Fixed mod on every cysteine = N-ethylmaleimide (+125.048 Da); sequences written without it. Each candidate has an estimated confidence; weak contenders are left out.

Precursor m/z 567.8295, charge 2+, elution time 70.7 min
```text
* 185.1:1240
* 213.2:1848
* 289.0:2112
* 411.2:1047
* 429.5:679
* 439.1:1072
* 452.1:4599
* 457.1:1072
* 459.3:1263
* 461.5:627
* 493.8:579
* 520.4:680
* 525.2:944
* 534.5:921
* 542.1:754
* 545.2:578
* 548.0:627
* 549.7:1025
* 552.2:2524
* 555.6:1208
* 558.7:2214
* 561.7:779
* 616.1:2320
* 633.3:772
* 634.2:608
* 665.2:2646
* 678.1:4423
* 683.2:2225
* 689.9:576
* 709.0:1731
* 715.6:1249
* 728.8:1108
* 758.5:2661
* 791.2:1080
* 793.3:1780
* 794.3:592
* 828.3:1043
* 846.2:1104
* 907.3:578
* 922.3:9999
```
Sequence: ETLILLYGGR, good
Modifications: none; Formula: C52H87N13O15; Theoretical neutral mass: 1133.6445 Da; Error: -0.0 ppm; Order taken from the database: E1-L3, G8-R10
Peak annotations: {"y3+": 289.0, "y4+": 452.1, "y6+": 678.1, "y7+": 791.2, "b4+": 457.1, "b6+": 683.2, "b7+": 846.2, "y5-NH3+": 548.0, "b4-H2O+": 439.1, "b5-H2O+": 552.2, "b6-H2O+": 665.2, "b7-H2O+": 828.3, "a5+": 542.1, "precursor-H2O++": 558.7}

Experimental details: Proteolysis was carried out with trypsin. Precursors were fragmented using CID; instrument: Orbitrap Fusion Lumos. Fragment m/z values are accurate only to about 0.5.